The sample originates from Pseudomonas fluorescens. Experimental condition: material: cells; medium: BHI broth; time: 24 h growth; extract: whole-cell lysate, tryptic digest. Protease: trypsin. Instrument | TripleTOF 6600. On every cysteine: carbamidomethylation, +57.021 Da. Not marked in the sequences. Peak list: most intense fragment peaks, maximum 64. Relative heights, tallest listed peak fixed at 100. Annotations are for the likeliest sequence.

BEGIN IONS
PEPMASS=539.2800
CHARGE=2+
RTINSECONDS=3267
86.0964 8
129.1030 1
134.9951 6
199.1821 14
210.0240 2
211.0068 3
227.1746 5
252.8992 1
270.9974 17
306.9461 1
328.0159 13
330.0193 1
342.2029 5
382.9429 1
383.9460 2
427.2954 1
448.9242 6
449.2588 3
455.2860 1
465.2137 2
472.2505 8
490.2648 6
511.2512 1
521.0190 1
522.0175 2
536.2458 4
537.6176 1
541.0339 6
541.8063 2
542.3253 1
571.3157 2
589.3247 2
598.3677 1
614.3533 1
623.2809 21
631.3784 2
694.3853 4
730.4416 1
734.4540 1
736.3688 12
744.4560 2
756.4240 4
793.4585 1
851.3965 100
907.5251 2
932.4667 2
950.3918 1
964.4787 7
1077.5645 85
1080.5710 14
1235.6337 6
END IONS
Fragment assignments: 465.2137 y4, 536.2458 y5 +A, 623.2809 y6 +S, 736.3688 y7 +I, 851.3965 y8 +D, 964.4787 y9 +L, 227.1746 b2 +LL, 342.2029 b3 +D, 455.2860 b4 +I, 542.3253 b5 +S, 129.1030 y1-H2O, 199.1821 a2, 427.2954 a4, 1077.5645 p, 86.0964 imm. L/I
Leading candidate: LLDISATGCK
Match confidence: confident
Modifications: only the fixed ones
Theoretical neutral mass: 1076.5536 Da
Precursor error: -7.6 ppm
Matched intensity: 67%
Bond coverage: 6 of 9
Observed mass: 1076.545 Da
Order not fixed by the main ion series: T7-K10